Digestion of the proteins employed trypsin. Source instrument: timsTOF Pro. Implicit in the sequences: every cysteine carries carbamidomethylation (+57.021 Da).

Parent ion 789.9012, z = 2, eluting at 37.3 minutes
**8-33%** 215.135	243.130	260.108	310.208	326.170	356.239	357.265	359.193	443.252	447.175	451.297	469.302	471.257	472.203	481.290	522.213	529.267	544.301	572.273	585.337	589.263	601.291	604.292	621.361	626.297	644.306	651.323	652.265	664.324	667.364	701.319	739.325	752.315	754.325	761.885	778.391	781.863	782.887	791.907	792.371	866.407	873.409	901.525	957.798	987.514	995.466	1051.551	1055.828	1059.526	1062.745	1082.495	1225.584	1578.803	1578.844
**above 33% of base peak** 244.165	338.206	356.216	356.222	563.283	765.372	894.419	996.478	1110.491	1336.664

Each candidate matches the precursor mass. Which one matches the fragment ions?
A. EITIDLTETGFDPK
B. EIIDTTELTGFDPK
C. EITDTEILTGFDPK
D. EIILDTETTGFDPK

Answer: D
Matched b and y fragment ions: 7 for A, 7 for B, 6 for C and 12 for D.

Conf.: firm
Fragment matches:
338.206  b3-H2O
1110.491  y10
563.283  y5
765.372  y7
1336.664  y12
356.216  b3
244.165  y2
894.419  y8
215.135  a2
469.302  b4
995.466  y9
451.297  b4-H2O
243.130  b2
359.193  y3
664.324  y6
667.364  b6-H2O
443.252  int ILDT